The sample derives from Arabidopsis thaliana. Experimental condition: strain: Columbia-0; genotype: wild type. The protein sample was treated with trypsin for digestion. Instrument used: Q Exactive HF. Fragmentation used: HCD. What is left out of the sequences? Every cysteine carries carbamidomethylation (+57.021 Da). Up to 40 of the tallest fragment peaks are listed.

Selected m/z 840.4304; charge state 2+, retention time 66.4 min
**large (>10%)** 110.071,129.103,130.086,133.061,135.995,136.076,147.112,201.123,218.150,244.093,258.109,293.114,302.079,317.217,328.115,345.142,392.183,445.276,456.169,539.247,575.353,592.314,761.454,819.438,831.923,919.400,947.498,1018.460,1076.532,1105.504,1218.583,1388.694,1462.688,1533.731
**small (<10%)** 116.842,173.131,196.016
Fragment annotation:
* 129.103 = y1-H2O+
* 1105.504 = y10+
* 218.150 = y2+
* 1218.583 = y11+
* 147.112 = y1+
* 136.076 = Imm-Y
* 244.093 = QD internal
* 575.353 = b5+
* 1388.694 = y13+
* 258.109 = EQ internal
* 919.400 = y8+
* 1533.731 = b14+
* 831.923 = parent-NH3++
* 1462.688 = b13+
* 130.086 = y1-NH3+
* 1018.460 = y9+
* 761.454 = b7+
* 201.123 = y2-NH3+
Candidate: KYGLLSVEEAEQDAK, confident, 99%
Calculated mass: 1678.8414 Da; Error: +2.9 ppm; Backbone bonds with an ion: 7 of 14; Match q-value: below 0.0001